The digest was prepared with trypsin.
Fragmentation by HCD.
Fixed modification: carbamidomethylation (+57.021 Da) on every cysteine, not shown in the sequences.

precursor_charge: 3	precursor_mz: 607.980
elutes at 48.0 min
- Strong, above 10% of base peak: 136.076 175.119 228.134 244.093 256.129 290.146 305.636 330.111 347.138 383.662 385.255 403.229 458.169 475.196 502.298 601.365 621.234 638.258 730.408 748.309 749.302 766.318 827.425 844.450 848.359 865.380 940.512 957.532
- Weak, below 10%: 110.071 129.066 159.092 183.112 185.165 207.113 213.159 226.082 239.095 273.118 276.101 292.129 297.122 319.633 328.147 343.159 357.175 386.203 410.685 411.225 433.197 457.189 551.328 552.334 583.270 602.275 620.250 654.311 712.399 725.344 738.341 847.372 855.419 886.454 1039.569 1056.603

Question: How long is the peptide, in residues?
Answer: 15 amino acid residues.

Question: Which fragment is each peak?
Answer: 175.119 [y1 +R], 290.146 [y2 +D], 403.229 [y3 +I], 502.298 [y4 +V], 601.365 [y5 +V], 730.408 [y6 +E], 844.450 [y7 +N], 957.532 [y8 +L], 1056.603 [y9 +V], 347.138 [b3 +QAM[Oxidation]], 475.196 [b4 +Q], 638.258 [b5 +Y], 766.318 [b6 +Q], 865.380 [b7 +V], 273.118 [y2-NH3], 386.203 [y3-NH3], 712.399 [y6-H2O], 827.425 [y7-NH3], 940.512 [y8-NH3], 1039.569 [y9-NH3], 330.111 [b3-NH3], 457.189 [b4-H2O], 458.169 [b4-NH3], 620.250 [b5-H2O], 621.234 [b5-NH3], 748.309 [b6-H2O], 847.372 [b7-H2O], 848.359 [b7-NH3], 185.165 [int(VL-CO)], 213.159 [int(VL)], 226.082 [int(NE-H2O)], 228.134 [int(QV)], 244.093 [int(NE)], 276.101 [int(M[Oxidation]Q)], 292.129 [int(QY)], 343.159 [int(NEV)], 357.175 [int(LNE)], 136.076 [Y immonium]

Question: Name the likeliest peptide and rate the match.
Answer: QAM[Oxidation]QYQVLNEVVIDR
Estimated probability: 90%